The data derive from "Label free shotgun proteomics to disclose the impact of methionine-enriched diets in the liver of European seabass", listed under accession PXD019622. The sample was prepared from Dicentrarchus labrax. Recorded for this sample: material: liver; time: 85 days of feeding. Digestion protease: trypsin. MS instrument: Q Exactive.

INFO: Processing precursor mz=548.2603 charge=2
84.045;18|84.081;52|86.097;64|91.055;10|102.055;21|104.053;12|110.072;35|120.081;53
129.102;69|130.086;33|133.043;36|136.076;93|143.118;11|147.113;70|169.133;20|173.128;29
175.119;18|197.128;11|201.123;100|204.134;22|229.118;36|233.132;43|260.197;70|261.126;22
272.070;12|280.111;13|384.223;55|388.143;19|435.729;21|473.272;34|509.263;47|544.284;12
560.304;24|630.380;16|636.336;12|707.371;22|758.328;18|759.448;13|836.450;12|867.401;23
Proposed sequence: VEC[Carbamidomethyl]FNADLK, very strong
Theoretical neutral mass: 1094.5066 Da
Share of listed intensity explained: 53%
From protein: Sorting nexin-30 (snx30, A0A8P4KTD8)
Protein positions: 375-383
Precursor neutral mass: 1094.506 Da
Order not fixed by the main ion series: V1-E2, N5-D7
Ions assigned: 84.045 Imm-E-H2O, 84.081 Imm-K-NH3, 86.097 Imm-L/I, 102.055 Imm-E, 120.081 Imm-F, 129.102 y1-H2O, 130.086 y1-NH3, 133.043 Imm-C(cam), 147.113 y1, 201.123 a2, 229.118 b2, 260.197 y2, 560.304 y5, 707.371 y6, 867.401 y7